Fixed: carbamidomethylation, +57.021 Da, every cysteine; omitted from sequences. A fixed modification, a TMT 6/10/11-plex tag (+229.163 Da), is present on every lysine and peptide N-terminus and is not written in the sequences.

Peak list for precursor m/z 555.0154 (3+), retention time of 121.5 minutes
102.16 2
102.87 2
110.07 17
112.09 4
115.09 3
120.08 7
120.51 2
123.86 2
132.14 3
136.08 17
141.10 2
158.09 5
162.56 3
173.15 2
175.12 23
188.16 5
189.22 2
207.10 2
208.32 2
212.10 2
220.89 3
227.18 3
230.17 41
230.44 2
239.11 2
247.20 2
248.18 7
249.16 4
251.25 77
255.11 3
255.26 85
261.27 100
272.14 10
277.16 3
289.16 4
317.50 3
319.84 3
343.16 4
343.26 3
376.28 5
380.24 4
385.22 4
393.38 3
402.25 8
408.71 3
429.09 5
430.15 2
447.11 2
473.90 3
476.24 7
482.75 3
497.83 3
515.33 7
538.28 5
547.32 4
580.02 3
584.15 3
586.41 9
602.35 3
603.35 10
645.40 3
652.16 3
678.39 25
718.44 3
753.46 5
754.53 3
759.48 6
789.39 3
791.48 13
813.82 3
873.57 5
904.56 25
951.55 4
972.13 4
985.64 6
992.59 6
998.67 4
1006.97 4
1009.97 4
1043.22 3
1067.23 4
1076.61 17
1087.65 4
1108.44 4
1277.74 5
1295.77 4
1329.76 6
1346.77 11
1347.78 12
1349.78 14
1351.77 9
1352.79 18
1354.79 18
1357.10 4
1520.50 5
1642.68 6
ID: KGDIIYIINR (high)
Modifications: only the fixed ones | Elemental formula: C71[13C]8H133N17[15N]2O19 | Monoisotopic mass: 1662.0234 Da | Precursor error: +0.6 ppm | Matched intensity: 26% | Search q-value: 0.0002 | Source protein: Ras homolog gene family, member A (MGAL_10B017499, A0A8B6D9P2) | Protein positions: 374-383 | Taxon: Mytilus galloprovincialis | Residues the ladder does not order: G2-D3
Annotated peaks:
y1	175.12
y2	289.16
y3	402.25
y4	515.33
y5	678.39
y6	791.48
y7	904.56
y9	1076.61
b3	759.48
b3²⁺	380.24
b5	985.64
y1-NH3	158.09
y2-NH3	272.14
y3-NH3	385.22
R-NH3 immonium	112.09
Y immonium	136.08
cleaved tag	230.17

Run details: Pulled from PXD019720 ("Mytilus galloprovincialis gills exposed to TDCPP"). The sample originates from Mytilus galloprovincialis. The peptides result from digestion with trypsin. Mass spectrometer used: LTQ Orbitrap Elite.